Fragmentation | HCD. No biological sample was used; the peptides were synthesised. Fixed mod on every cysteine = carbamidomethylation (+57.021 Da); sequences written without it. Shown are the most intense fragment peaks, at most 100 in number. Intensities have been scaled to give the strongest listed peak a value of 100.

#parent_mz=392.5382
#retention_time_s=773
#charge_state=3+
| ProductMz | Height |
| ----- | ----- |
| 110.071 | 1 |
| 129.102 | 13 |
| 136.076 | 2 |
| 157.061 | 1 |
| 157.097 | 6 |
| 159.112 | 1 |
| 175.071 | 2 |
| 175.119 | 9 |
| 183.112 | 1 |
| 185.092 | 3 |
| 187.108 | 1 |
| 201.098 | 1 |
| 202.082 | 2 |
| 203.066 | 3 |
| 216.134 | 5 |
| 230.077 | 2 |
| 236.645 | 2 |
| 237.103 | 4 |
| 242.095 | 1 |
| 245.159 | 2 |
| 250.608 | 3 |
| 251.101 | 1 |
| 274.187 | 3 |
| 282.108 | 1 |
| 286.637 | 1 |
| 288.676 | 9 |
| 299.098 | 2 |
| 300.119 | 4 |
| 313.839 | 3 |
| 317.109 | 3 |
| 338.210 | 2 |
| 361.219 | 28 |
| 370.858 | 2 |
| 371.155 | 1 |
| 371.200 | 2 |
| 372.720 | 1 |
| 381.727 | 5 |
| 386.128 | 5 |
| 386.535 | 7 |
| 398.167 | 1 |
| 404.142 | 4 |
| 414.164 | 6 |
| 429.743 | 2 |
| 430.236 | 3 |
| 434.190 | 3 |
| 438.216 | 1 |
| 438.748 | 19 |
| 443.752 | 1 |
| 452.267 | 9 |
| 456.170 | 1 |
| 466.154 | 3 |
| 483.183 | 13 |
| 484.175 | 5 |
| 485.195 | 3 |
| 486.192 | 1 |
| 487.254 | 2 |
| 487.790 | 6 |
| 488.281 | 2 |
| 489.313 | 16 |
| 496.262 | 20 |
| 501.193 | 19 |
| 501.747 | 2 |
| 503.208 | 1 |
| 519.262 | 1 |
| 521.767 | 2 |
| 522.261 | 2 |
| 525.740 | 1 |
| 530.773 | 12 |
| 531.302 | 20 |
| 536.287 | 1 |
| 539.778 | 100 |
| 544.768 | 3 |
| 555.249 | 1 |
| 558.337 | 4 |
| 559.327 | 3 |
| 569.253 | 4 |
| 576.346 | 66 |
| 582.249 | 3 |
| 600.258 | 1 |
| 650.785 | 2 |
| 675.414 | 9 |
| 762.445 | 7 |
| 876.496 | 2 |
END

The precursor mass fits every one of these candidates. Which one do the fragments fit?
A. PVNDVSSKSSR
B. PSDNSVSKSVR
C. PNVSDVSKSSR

B

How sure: 99%
Fragment assignments: 539.778: y10^2+, 576.346: y5, 361.219: y3, 496.262: y9^2+, 501.193: b5, 438.748: y8^2+, 489.313: y4, 483.183: b5-H2O, 530.773: y10-H2O^2+, 288.676: y5^2+, 675.414: y6, 175.119: y1, 762.445: y7, 386.535: parent-H2O^3+, 414.164: b4, 157.097: a2, 216.134: int(SK), 381.727: y7^2+, 404.142: int(SDNS), 300.119: b3, 558.337: y5-H2O, 185.092: b2, 317.109: int(SDN), 430.236: y8-NH3^2+, 582.249: b6-H2O, 203.066: int(SD), 274.187: y2, 245.159: y4^2+, 299.098: int(SDN-H2O), 236.645: y4-NH3^2+, 876.496: y8, 429.743: y8-H2O^2+, 202.082: int(NS), 487.254: y9-H2O^2+, 338.210: y6^2+, 175.071: int(SD-CO), 230.077: int(DN), 600.258: b6, 187.108: int(SV), 372.720: y7-H2O^2+, 282.108: b3-H2O, 159.112: int(SV-CO)